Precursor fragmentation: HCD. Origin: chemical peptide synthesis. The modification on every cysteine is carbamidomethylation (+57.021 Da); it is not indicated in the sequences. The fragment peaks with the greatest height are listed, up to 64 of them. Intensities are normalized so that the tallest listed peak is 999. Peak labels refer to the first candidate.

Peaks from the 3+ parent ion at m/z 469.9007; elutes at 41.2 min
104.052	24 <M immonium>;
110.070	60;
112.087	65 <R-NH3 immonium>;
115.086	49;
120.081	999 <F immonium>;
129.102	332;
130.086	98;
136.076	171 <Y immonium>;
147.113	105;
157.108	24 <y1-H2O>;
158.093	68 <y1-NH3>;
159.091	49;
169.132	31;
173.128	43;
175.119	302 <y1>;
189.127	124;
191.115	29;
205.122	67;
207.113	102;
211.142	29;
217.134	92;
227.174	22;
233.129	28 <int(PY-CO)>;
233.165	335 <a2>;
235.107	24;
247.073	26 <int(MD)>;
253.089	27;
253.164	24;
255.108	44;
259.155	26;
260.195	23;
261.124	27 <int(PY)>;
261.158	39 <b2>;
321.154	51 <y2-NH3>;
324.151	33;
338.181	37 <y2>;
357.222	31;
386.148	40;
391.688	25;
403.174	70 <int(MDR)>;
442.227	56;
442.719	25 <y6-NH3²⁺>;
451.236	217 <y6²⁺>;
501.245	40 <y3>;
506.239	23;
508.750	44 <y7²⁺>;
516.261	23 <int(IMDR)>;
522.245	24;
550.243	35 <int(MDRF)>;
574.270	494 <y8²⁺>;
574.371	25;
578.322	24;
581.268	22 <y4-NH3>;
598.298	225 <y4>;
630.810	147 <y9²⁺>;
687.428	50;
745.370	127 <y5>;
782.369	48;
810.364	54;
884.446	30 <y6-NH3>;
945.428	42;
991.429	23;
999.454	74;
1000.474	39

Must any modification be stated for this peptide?
The answer is no.

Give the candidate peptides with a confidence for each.
1. FIMDRFPYYR	secure

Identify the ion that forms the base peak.
At m/z 120.081 the ion is F immonium, which denotes the immonium ion of phenylalanine.

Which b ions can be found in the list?
b2.

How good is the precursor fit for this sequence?
A theoretical m/z of 469.9008 puts the error at -0.2 ppm.